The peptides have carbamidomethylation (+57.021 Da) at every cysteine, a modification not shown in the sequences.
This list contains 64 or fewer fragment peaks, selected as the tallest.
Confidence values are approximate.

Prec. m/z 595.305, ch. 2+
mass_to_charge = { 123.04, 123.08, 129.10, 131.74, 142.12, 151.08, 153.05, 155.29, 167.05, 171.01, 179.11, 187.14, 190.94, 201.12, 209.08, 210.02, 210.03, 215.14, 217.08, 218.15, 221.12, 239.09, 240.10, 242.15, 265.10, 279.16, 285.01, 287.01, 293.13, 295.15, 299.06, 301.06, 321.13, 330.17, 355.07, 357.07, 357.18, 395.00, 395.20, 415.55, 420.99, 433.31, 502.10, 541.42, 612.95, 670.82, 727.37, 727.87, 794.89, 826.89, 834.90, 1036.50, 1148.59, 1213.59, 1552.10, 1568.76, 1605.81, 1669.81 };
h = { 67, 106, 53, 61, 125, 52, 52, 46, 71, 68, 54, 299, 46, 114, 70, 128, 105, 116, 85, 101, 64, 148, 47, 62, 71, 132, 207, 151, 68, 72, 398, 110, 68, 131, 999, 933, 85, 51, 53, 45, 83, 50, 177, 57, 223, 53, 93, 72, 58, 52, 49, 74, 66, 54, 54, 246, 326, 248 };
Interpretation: GALLYGPPGCGK, strong, 90%
Molecular formula: C53H84N14O15S | Monoisotopic mass: 1188.5961 Da | Intensity explained: 19% | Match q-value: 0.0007
Matched peaks:
y2-NH3 187.14
b3 242.15
b4 355.07
y4 420.99

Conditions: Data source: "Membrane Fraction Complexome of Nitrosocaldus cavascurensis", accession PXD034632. The sample comes from Candidatus Nitrosocaldus cavascurensis. Experimental condition: material: cell membrane fraction; medium: freshwater medium with 1 mM ammonium chloride and 1 mM pyruvate; setting: bioreactor batch culture at 68 °C, pH 7.0; extract: n-dodecyl-beta-D-maltoside solubilized membrane proteins, blue-native PAGE gel bands. Protease: trypsin. Measurements were performed with Q Exactive HF as the instrument. Fragment tolerance: 0.5 m/z.